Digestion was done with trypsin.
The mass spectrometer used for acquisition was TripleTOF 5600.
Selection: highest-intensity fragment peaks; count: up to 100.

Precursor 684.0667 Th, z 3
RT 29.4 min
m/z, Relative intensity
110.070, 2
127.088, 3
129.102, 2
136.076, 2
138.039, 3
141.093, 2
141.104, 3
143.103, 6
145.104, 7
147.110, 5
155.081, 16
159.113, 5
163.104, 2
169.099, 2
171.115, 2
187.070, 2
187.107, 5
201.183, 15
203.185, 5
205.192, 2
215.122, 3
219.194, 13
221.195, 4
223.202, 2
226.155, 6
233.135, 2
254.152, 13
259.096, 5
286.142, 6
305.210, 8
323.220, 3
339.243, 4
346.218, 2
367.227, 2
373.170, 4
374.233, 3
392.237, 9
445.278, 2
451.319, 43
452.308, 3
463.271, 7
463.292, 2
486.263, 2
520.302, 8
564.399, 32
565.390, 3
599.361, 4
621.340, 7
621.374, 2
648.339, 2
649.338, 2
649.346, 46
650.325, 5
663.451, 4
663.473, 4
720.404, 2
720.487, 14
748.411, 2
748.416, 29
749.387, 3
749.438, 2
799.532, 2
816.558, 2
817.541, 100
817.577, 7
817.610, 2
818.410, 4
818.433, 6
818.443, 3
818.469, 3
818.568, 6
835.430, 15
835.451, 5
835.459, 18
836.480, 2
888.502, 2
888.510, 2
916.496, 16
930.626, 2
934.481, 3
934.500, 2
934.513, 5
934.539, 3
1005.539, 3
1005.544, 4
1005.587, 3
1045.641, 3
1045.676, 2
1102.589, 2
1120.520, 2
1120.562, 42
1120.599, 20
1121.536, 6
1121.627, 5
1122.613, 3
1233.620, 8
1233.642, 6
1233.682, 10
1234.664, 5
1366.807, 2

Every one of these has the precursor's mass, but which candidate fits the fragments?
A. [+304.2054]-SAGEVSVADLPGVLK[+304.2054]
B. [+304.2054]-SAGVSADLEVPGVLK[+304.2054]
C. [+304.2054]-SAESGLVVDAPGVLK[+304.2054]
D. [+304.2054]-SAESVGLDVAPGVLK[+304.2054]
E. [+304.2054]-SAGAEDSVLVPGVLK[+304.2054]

(A)
Count of matched b and y ions: 15 for A, 9 for B, 6 for C, 7 for D and 7 for E.

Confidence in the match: near certain, 99%
Annotation: 155.08 (internal-PG) | 159.11 (internal-VS-CO) | 169.10 (internal-VS-H2O) | 187.07 (internal-GE) | 187.11 (internal-VS) | 286.14 (internal-GEV) | 305.21 (whole tag) | 373.17 (internal-GEVS) | 445.28 (b2-H2O) | 451.32 (y1) | 520.30 (b3) | 564.40 (y2) | 649.35 (b4) | 663.47 (y3) | 720.49 (y4) | 748.42 (b5) | 817.54 (y5) | 835.45 (b6) | 916.50 (b7-H2O) | 930.63 (y6) | 934.51 (b7) | 1005.54 (b8) | 1045.64 (y7) | 1102.59 (b9-H2O) | 1120.56 (b9) | 1233.68 (b10)